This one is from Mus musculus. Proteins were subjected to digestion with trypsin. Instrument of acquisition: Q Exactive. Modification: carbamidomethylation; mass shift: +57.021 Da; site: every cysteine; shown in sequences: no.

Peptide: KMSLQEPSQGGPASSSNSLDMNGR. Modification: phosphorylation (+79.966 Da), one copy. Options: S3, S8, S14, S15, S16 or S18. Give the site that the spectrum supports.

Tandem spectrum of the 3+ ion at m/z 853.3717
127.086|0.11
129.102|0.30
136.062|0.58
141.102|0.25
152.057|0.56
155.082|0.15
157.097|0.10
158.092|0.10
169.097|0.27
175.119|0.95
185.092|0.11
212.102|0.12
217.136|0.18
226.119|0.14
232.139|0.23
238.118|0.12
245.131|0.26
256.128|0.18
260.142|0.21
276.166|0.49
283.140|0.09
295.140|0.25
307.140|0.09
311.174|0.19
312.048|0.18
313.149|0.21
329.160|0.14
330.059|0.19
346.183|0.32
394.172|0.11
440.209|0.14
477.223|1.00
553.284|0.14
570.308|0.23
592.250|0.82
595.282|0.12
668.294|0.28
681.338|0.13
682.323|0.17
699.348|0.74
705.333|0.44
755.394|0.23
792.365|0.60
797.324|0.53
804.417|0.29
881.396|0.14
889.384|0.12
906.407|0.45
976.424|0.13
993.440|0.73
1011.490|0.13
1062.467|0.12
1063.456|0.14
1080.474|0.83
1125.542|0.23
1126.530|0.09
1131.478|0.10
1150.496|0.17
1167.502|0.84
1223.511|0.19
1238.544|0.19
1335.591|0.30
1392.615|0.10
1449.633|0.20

The modified residue is S3: KMS[+79.9663]LQEPSQGGPASSSNSLDMNGR. Placement on S3 fits b6+ at 797.324 and y18++ at 881.396; placement on S8 does not. b6+ at 797.324, y11+ at 1167.502 and y13+ at 1335.591: consistent with S3, not with S14. The ion evidence from b6+ at 797.324, y10+ at 1080.474 and y11+ at 1167.502 matches a modified S3 and not a modification on S15.

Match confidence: 99%
Fragment ions: 127.086 is internal GP-CO; 141.102 is internal PA-CO; 155.082 is internal GP; 157.097 is internal PS-CO; 158.092 is y1-NH3+; 169.097 is internal PA; 175.119 is y1+; 185.092 is internal PS; 212.102 is internal GGP; 226.119 is internal GPA; 232.139 is y2+; 238.118 is internal PAS-H2O; 256.128 is internal PAS; 260.142 is b2+; 283.140 is internal GGPA; 295.140 is internal PSQ-H2O; 313.149 is internal PSQ; 329.160 is b3-H3PO4+; 346.183 is y3+; 477.223 is y4+; 570.308 is b5-H3PO4+; 592.250 is y5+; 699.348 is b6-H3PO4+; 705.333 is y6+; 792.365 is y7+; 797.324 is b6+; 881.396 is y18++; 889.384 is y8-NH3+; 906.407 is y8+; 993.440 is y9+; 1011.490 is b9-H3PO4+; 1062.467 is y10-H2O+; 1080.474 is y10+; 1125.542 is b11-H3PO4+; 1167.502 is y11+; 1223.511 is b11+; 1238.544 is y12+; 1335.591 is y13+; 1392.615 is y14+; 1449.633 is y15+